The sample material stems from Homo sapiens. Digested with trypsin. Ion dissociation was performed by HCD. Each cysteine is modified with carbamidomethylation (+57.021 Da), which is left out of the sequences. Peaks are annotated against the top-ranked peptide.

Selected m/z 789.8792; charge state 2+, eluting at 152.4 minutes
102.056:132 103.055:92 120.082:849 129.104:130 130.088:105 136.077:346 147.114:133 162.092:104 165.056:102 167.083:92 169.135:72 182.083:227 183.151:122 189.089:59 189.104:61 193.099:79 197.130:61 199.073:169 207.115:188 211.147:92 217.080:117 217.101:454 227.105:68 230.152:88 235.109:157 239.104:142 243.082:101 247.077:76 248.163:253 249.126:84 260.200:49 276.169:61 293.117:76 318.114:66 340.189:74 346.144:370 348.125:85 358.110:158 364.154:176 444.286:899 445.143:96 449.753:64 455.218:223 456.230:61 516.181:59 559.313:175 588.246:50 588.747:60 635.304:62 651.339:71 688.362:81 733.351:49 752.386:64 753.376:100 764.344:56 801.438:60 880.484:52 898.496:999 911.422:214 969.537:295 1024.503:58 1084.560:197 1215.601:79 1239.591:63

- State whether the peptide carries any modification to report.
  Modifications to report: none.

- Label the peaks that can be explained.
  147.114 y1 +K; 248.163 y2 +T; 444.286 y4 +PV; 559.313 y5 +D; 688.362 y6 +E; 801.438 y7 +L; 898.496 y8 +P; 449.753 y8++; 969.537 y9 +A; 1084.560 y10 +D; 1215.601 y11 +M; 235.109 b2 +FS; 364.154 b3 +E; 129.104 y1-H2O; 130.088 y1-NH3; 230.152 y2-H2O; 880.484 y8-H2O; 217.101 b2-H2O; 346.144 b3-H2O; 207.115 a2; 169.135 internal-PV-CO; 183.151 internal-PL-CO; 197.130 internal-PV; 211.147 internal-PL; 247.077 internal-MD; 318.114 internal-MDA; 340.189 internal-PLE; 348.125 internal-SEM; 455.218 internal-PLED; 651.339 internal-PLEDPV; 102.056 Imm-E; 120.082 Imm-F

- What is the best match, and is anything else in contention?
  FSEMDAPLEDPVTK
Est. probability: 99%
Alternative assignments: -

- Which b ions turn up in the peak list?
  b2 and b3.

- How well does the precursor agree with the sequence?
  Calculated m/z: 789.8714; error: +9.8 ppm.

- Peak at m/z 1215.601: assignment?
  The peak at m/z 1215.601 is the ion y11, which here means the last 11 residues (MDAPLEDPVTK), charge 1+.

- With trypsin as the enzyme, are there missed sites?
  Zero.